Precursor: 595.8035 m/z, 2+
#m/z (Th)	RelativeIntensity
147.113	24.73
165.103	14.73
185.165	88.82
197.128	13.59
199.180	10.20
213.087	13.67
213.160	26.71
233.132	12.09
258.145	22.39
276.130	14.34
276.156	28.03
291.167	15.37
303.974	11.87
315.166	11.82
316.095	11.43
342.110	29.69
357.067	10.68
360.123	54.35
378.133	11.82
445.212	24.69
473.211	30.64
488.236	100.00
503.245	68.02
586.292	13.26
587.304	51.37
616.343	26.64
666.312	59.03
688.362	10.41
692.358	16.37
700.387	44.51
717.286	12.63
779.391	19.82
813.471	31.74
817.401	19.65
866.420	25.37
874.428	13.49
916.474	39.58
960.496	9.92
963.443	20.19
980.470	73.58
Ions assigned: 147.113 is y1, 213.087 is b2-H2O, 258.145 is y2-H2O, 276.156 is y2, 360.123 is b3-H2O, 378.133 is b3, 473.211 is b4-H2O, 488.236 is y4, 586.292 is b5-H2O, 587.304 is y5, 700.387 is y6, 813.471 is y7
Top candidate: ETM[Oxidation]IIVPDEK (secure)
Modified residues: oxidation on M3
Elemental formula: C51H87N11O19S
Calculated mass: 1189.5900 Da
Precursor mass error: +2.0 ppm
Explained intensity: 38%
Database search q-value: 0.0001
Organism: Bos taurus
Order not shown by the fragments: E1-M3, P7-D8

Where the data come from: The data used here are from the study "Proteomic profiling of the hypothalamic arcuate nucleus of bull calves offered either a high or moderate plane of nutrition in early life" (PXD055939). Material from Bos taurus was analysed. Experimental condition: material: hypothalamic arcuate nucleus. Proteolysis was carried out with trypsin. Precursors were fragmented using HCD; instrument: Q Exactive HF.